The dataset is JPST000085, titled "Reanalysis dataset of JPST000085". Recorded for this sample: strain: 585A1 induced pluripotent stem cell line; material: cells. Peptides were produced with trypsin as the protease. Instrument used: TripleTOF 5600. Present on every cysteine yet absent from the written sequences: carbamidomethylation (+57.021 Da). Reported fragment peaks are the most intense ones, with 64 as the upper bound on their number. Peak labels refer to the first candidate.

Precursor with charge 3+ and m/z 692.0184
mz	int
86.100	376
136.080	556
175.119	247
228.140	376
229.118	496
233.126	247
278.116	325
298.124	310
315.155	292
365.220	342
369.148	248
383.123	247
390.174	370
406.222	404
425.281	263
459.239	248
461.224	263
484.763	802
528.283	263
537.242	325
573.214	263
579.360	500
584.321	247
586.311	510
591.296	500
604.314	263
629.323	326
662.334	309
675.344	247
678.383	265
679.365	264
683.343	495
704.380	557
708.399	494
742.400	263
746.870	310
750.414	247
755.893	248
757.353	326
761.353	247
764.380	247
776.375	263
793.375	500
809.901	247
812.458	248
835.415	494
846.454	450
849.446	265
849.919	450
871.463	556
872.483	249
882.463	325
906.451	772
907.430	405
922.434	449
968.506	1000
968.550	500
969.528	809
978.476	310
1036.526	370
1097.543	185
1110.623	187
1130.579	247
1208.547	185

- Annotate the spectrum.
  [(298.12, "b(2)-NH3"), (365.22, "y(3)"), (484.76, "y(8)^2+"), (579.36, "y(5)"), (591.30, "b(4)"), (704.38, "b(5)"), (708.40, "y(6)"), (835.42, "b(6)"), (871.46, "y(7)"), (906.45, "b(7)"), (968.51, "y(8)"), (1097.54, "y(9)")]

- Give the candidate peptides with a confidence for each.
  * WQYLLMAAEPYETIAFK (0.99)

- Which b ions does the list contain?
  b4, b5, b6 and b7.

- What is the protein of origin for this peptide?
  Splicing factor 3A subunit 2 (SF3A2, Q15428), residues 166 to 182.

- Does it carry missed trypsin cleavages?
  There are none.